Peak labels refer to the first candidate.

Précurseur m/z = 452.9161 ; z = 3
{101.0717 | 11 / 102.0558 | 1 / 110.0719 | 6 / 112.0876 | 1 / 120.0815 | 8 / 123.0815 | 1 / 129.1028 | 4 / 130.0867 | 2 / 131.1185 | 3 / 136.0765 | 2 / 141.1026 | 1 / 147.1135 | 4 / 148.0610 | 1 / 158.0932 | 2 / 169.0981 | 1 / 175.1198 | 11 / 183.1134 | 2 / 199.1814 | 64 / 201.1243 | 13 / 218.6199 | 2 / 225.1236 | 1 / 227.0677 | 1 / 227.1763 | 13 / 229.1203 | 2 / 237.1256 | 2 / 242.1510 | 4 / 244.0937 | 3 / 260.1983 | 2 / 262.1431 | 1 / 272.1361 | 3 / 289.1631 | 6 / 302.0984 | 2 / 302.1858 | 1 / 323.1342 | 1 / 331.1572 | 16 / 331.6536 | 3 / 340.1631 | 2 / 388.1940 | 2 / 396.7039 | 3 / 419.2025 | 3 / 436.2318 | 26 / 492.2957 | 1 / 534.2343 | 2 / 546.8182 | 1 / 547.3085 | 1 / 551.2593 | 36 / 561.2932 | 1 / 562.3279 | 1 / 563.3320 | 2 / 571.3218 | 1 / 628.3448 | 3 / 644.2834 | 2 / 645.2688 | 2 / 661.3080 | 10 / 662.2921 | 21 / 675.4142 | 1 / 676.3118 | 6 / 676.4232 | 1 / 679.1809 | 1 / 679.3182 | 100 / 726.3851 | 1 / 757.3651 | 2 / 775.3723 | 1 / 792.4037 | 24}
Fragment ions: 110.07 H immonium, 112.09 R-NH3 immonium, 129.10 y1-H2O+, 130.09 y1-NH3+, 136.08 Y immonium, 147.11 y1+, 237.13 a2+, 260.20 y2+, 546.82 y9++, 628.34 y10++, 726.39 y6+
Potential peptides: {"TYRPLN(+0.98)DVHIK": "low"}

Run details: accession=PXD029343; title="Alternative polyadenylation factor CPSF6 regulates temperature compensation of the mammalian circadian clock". Sample organism: Homo sapiens. For digestion, trypsin was used. Instrument: Q Exactive HF; fragmentation: HCD.